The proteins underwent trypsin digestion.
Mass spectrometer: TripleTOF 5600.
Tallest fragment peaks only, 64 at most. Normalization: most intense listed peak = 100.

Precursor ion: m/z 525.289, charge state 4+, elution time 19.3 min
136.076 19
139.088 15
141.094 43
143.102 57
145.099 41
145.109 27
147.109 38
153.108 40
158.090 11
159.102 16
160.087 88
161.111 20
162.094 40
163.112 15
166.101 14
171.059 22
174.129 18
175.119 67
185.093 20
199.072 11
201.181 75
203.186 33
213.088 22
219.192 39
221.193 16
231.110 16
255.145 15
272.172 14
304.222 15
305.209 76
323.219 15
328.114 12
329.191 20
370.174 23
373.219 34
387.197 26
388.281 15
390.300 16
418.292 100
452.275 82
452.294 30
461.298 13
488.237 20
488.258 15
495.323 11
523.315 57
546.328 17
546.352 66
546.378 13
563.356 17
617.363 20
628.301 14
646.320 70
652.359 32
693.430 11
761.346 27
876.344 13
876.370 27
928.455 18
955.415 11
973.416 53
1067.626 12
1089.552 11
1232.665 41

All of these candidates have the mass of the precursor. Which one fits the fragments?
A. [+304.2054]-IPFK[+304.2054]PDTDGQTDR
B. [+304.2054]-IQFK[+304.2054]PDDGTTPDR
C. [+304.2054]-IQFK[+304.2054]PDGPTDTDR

B, peptide [+304.2054]-IQFK[+304.2054]PDDGTTPDR.

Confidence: confident
Assignments: 158.090 (y1-NH3); 175.119 (y1); 305.209 (cleaved tag); 328.114 (int(PDD)); 370.174 (y3-NH3); 387.197 (y3); 390.300 (a1); 418.292 (b1); 488.237 (y4); 546.352 (b2); 563.356 (b4++); 628.301 (y6-H2O); 646.320 (y6); 693.430 (b3); 761.346 (y7); 876.370 (y8); 955.415 (y9-H2O); 973.416 (y9)